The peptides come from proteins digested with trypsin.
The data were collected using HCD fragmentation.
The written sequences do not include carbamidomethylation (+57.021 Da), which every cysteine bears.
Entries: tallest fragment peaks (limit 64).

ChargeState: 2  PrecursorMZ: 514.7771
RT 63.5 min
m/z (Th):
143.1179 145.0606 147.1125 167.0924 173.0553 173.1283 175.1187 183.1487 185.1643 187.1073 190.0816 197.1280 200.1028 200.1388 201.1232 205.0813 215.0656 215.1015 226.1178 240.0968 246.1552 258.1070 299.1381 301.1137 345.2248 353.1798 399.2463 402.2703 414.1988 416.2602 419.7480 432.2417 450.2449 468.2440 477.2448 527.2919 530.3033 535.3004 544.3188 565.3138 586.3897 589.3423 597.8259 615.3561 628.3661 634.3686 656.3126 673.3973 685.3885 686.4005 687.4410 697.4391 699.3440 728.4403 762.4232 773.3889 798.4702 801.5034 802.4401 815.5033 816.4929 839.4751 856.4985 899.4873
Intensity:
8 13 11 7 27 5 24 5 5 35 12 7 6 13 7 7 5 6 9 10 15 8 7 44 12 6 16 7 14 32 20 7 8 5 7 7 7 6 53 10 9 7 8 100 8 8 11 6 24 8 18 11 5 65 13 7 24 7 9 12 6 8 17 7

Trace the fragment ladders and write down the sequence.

Neutral precursor mass: 1027.540 Da, from m/z 514.7771 at charge 2+.

From the C-terminus, the y series, with water plus one proton (19.018) as its origin:
y1 175.1187: +156.1009 = R
y2 246.1552: +71.0365 = A
y3 345.2248: +99.0696 = V
y4 416.2602: +71.0354 = A
y5 544.3188: +128.0586 = Q
y6 615.3561: +71.0373 = A
y7 728.4403: +113.0842 = L/I
y8 856.4985: +128.0582 = Q
Final y -> MH+: 172.05 = tentatively D + G, order unknown

From the N-terminus, the b series, with one proton (1.007) as its origin:
b? 173.0553: +172.0480 = tentatively D + G, order unknown
b? 301.1137: +128.0584 = Q
b? 414.1988: +113.0851 = L/I

The steps fix [172.0480 Da]QLAQAVAR, where a mass stands for residues that they leave open. I and L are not distinguished.

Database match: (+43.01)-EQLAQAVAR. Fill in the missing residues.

172.0480 Da is (+43.01)-E, whose residues add up to 172.048.
The whole peptide comes to 1027.541 Da, against 1027.540 measured.

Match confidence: near certain, 99%
Explained peaks: 615.36 (y6) | 728.44 (y7) | 544.32 (y5) | 301.11 (b2) | 416.26 (y4) | 173.06 (b1) | 175.12 (y1) | 856.50 (y8) | 246.16 (y2) | 414.20 (b3) | 145.06 (a1) | 345.22 (y3) | 839.48 (y8-NH3) | 527.29 (y5-NH3) | 200.10 (internal-AQ)